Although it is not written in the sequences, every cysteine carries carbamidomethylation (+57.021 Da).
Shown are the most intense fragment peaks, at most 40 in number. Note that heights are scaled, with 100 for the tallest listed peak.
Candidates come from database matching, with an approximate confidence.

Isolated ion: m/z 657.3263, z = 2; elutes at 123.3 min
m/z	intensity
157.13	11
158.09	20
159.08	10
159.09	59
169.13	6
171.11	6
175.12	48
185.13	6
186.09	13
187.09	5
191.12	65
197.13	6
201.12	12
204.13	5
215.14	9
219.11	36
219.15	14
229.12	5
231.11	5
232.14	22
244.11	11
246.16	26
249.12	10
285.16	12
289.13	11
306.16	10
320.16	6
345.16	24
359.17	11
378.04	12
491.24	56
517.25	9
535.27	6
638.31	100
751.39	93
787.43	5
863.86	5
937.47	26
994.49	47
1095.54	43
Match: AFTGWLFGQMR (99%)
Elemental formula: C62H88N16O14S
Monoisotopic mass: 1312.6387 Da
Precursor error: -0.5 ppm
Bonds covered: 8 of 10
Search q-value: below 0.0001
Protein: Metal-dependent carboxypeptidase (SPO2053, Q5LRS2)
Location: 299-309
Neutral mass: 1312.638 Da
Peak annotations: 158.09 y1-NH3+; 159.08 internal TG; 159.09 Imm-W; 175.12 y1+; 186.09 internal GQ; 191.12 a2+; 219.11 b2+; 231.11 internal FT-H2O; 244.11 internal GW; 249.12 internal FT; 289.13 y2-NH3+; 306.16 y2+; 320.16 b3+; 345.16 internal TGW; 359.17 b4-H2O+; 491.24 y4+; 638.31 y5+; 751.39 y6+; 937.47 y7+; 994.49 y8+; 1095.54 y9+

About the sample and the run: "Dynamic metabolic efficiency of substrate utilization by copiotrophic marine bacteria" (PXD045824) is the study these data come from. The study covers Alteromonas macleodii and Ruegeria pomeroyi DSS-3. Conditions of this sample: strain: DSS-3; material: cells; medium: acetate. Proteolytic enzyme: trypsin. Instrument for these spectra: Orbitrap Fusion.